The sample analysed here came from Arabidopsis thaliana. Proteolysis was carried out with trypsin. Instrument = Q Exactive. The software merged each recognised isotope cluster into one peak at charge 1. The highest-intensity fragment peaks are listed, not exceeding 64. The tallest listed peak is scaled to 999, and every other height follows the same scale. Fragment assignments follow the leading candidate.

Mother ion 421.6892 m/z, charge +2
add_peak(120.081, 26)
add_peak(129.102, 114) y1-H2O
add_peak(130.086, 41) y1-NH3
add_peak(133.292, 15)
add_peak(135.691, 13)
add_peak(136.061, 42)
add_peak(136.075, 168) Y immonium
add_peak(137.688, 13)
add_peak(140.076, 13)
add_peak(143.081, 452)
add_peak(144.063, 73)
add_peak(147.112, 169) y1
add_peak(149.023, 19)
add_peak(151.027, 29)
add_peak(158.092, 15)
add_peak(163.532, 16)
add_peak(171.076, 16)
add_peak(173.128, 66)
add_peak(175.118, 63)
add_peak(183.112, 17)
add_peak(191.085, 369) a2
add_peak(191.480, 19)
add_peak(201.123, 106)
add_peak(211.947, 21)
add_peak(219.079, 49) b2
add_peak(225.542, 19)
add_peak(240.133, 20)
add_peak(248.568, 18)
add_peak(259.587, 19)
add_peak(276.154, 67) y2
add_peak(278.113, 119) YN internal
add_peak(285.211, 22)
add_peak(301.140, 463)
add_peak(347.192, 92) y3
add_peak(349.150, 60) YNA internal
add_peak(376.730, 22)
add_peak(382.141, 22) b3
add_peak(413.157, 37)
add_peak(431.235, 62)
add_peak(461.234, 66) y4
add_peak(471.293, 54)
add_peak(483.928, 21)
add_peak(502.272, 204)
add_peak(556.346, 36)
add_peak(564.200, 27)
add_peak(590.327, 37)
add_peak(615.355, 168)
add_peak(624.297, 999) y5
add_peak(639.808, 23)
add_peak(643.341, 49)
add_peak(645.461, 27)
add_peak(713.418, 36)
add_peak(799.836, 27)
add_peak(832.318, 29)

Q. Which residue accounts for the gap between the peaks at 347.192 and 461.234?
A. Here the gap is 114.042, a match for asparagine (N) with its residue mass of 114.043.

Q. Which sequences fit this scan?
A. SMYNAEK
Match probability: 98%

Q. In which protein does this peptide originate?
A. Small ribosomal subunit protein uS8z/uS8w (RPS15AA, P42798), residues 13 to 19; number of other genes with the same peptide: 2.

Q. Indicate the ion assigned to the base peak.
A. The identity of the m/z 624.297 peak is y5: the last 5 residues (YNAEK), charge 1+.

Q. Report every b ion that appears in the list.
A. b2 and b3.